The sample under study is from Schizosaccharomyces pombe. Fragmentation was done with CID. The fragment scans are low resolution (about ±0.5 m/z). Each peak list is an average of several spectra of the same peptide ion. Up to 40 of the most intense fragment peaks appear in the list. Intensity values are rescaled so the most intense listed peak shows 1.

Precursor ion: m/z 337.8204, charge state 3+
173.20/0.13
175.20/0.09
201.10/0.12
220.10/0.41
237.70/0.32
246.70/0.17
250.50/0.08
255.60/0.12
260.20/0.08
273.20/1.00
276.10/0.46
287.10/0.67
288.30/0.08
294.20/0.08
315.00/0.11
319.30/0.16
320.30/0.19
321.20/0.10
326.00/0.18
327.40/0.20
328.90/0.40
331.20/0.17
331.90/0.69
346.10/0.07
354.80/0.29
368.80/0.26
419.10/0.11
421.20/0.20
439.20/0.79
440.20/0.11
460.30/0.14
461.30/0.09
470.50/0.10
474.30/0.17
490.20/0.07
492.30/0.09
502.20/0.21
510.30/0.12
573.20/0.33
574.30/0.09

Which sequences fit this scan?
C(+57.02)HGFAYTR, probability 99%

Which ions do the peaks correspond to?
175.20 y(1); 220.10 y(3)++; 255.60 y(4)++; 276.10 y(2); 287.10 b(5)++; 328.90 y(5)++; 331.90 p-H2O+++; 368.80 b(6)++; 419.10 b(7)++; 421.20 y(3)-H2O; 439.20 y(3); 440.20 y(3) 13C; 502.20 b(4); 510.30 y(4); 573.20 b(5); 574.30 b(5) 13C

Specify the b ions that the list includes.
b4, b5, b6 and b7.